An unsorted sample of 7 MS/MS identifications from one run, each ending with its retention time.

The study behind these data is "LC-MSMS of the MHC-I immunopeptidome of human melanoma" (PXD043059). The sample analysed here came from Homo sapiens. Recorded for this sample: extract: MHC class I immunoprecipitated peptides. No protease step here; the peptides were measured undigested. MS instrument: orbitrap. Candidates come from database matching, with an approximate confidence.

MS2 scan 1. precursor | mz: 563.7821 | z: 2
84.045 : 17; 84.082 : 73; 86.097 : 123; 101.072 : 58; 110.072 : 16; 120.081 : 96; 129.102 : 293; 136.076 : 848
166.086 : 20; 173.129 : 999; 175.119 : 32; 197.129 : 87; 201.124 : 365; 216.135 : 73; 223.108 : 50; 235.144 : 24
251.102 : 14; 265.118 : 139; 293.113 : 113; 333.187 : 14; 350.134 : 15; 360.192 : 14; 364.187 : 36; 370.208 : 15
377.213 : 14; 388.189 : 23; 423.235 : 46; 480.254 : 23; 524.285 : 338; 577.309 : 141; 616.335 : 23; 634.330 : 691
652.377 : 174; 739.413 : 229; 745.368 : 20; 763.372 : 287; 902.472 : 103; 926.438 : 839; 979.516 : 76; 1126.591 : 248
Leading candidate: TVYEGPFASR
Posterior probability: 0.99
Marked peaks:
Imm-E-H2O	84.045
Imm-F	120.081
Imm-Y	136.076
a2	173.129
y1	175.119
b2	201.124
int. YE-CO	265.118
int. YE	293.113
y3	333.187
int. YEG	350.134
b3	364.187
y4	480.254
y5	577.309
y6	634.330
y7-H2O	745.368
y7	763.372
y8	926.438
RT: 58.4 min

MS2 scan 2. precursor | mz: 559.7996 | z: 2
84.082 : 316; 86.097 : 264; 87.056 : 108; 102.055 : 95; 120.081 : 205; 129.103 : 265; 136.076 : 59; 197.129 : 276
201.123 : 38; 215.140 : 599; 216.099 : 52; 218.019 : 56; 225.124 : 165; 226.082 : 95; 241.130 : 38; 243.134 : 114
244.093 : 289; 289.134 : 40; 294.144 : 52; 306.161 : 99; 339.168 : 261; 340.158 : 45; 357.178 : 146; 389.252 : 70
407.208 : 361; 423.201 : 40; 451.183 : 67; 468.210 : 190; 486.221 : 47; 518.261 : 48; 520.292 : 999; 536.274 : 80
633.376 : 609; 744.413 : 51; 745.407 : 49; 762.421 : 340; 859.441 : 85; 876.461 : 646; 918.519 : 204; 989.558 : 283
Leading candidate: ELNEIITRM
Posterior probability: 0.99
Marked peaks:
Imm-L/I	86.097
Imm-N	87.056
a1	102.055
a2	215.140
int. NE-CO	216.099
b2-H2O	225.124
int. NE-H2O	226.082
b2	243.134
int. NE	244.093
y2-NH3	289.134
y2	306.161
b3-H2O	339.168
b3	357.178
y3	407.208
b4-H2O	468.210
b4	486.221
y4	520.292
y5	633.376
y6-H2O	744.413
y6	762.421
y7-NH3	859.441
y7	876.461
RT: 73.8 min

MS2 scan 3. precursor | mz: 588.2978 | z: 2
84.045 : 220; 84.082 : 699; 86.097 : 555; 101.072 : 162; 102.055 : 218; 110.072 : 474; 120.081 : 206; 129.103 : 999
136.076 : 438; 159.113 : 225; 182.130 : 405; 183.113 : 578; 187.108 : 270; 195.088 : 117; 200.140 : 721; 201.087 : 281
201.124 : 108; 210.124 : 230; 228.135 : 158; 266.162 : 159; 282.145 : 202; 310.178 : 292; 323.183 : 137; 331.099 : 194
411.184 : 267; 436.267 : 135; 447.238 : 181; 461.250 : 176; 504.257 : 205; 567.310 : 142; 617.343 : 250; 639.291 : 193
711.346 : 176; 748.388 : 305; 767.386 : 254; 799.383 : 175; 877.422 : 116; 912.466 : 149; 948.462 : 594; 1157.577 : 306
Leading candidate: QVAEMLGHKY
Posterior probability: 0.99
Marked peaks:
Imm-E-H2O	84.045
Imm-K-NH3	84.082
Imm-L/I	86.097
a1	101.072
Imm-E	102.055
Imm-H	110.072
Imm-Y	136.076
int. GH	195.088
a2	200.140
int. AE	201.087
b2-H2O	210.124
b2	228.135
int. HK	266.162
b3-NH3	282.145
y2	310.178
int. GHK	323.183
b4-NH3	411.184
int. LGHK	436.267
y3	447.238
y4	504.257
y5	617.343
b7-H2O	711.346
y6	748.388
y7	877.422
y8	948.462
RT: 48.6 min

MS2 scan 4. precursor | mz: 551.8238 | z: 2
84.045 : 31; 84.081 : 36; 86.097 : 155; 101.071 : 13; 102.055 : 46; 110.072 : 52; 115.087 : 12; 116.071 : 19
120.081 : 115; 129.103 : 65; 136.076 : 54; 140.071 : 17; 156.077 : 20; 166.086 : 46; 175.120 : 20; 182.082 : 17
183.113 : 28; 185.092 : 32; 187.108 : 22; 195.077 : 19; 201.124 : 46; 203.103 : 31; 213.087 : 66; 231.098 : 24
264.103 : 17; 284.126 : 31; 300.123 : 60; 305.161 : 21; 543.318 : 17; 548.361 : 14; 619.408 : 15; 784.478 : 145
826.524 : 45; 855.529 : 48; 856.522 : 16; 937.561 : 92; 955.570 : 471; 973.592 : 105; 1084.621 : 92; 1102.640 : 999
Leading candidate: ETAPRLLRF
Posterior probability: 0.95
Marked peaks:
Imm-E-H2O	84.045
Imm-L/I	86.097
a1	102.055
Imm-F	120.081
y1	166.086
a2	203.103
b2-H2O	213.087
b2	231.098
b3-H2O	284.126
y2-NH3	305.161
y4	548.361
y6-NH3	784.478
y7-NH3	855.529
b8	937.561
y8	973.592
precursor	1102.640
RT: 66.3 min

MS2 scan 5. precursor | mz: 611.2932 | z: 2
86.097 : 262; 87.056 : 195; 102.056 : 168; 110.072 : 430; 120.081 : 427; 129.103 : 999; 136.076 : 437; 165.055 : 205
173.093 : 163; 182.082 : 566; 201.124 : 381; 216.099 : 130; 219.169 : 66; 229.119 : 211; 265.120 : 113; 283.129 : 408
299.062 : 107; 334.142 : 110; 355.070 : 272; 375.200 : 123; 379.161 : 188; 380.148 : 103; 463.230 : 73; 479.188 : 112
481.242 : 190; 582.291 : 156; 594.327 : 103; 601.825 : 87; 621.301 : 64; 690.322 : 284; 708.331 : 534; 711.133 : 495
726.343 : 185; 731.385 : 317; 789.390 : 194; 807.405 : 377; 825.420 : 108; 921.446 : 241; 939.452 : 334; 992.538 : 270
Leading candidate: ETIHTGSVNTY
Posterior probability: 0.99
Marked peaks:
Imm-L/I	86.097
Imm-N	87.056
a1	102.056
Imm-H	110.072
Imm-Y	136.076
y1	182.082
int. NT	216.099
y2-H2O	265.120
y2	283.129
y3-H2O	379.161
y3-NH3	380.148
b4-H2O	463.230
b4	481.242
b5	582.291
b6-H2O	621.301
b7-H2O	708.331
b7	726.343
b8-H2O	807.405
b8	825.420
b9-H2O	921.446
b9	939.452
RT: 43.9 min

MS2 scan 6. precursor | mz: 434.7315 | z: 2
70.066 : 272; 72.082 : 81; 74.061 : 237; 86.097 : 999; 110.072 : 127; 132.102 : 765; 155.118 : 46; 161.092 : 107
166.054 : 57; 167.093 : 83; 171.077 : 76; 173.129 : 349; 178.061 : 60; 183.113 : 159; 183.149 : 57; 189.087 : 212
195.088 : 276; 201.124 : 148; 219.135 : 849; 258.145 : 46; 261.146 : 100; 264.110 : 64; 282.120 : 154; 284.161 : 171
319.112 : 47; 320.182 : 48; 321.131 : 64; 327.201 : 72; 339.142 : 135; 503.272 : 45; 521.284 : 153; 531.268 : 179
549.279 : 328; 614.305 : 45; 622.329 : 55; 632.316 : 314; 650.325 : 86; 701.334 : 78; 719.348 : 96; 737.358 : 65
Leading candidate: GHSGPITSI
Posterior probability: 0.99
Marked peaks:
Imm-P	70.066
Imm-T	74.061
Imm-L/I	86.097
Imm-H	110.072
y1	132.102
int. TS-CO	161.092
a2	167.093
int. TS-H2O	171.077
int. TS	189.087
b2	195.088
y2-H2O	201.124
y2	219.135
b3-H2O	264.110
b3	282.120
y3	320.182
b4-H2O	321.131
b4	339.142
a6	521.284
b6-H2O	531.268
b6	549.279
a7	622.329
b7-H2O	632.316
b7	650.325
b8-H2O	719.348
b8	737.358
RT: 49.5 min

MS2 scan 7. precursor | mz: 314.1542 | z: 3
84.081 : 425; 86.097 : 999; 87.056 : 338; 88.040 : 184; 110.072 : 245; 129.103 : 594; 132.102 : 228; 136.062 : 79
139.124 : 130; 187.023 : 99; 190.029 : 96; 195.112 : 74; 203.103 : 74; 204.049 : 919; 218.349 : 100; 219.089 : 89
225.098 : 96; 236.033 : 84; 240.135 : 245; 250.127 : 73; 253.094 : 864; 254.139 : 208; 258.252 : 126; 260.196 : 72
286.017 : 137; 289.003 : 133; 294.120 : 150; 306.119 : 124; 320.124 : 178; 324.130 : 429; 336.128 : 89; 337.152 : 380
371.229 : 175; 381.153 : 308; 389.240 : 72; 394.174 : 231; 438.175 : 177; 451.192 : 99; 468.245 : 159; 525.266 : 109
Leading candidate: DHAGGNEKL
Posterior probability: 0.99
Marked peaks:
Imm-K-NH3	84.081
Imm-L/I	86.097
Imm-N	87.056
a1	88.040
Imm-H	110.072
y1	132.102
a2	225.098
b2	253.094
y2	260.196
b3-H2O	306.119
b3	324.130
y3-H2O	371.229
b4	381.153
y3	389.240
b5	438.175
RT: 18.9 min